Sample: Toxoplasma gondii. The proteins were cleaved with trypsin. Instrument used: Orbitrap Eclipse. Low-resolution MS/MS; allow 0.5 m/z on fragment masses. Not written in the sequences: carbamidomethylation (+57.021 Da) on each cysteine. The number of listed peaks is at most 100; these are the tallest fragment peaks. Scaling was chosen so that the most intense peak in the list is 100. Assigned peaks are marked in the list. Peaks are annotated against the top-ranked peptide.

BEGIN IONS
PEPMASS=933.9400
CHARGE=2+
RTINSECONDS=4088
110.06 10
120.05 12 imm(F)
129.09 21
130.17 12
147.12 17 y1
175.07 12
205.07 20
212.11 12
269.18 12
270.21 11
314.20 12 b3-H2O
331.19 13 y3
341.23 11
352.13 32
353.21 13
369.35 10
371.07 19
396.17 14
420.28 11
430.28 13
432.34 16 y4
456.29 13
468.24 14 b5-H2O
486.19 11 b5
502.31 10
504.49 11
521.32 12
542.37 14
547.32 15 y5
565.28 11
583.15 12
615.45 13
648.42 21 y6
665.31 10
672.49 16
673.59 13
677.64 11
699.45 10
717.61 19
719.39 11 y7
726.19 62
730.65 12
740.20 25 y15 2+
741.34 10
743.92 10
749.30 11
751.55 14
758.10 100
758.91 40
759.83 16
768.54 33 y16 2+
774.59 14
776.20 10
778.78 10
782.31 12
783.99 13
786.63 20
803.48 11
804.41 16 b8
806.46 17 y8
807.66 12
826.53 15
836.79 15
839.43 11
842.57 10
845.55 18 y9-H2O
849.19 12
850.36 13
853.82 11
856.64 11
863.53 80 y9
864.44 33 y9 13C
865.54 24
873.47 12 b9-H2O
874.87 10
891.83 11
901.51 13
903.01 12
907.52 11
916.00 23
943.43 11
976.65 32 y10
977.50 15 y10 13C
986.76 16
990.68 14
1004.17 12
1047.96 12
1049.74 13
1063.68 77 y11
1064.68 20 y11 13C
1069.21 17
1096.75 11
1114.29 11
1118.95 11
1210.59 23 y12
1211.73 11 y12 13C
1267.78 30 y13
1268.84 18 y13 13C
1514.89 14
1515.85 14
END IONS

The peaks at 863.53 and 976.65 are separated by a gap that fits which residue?
Gap: 113.12 | Match: leucine or isoleucine (L/I) | Residue mass: 113.08

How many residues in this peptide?
19 amino acid residues.

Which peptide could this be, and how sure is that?
DESGPNGFSIGSATDTALK
ID confidence: secure, 99%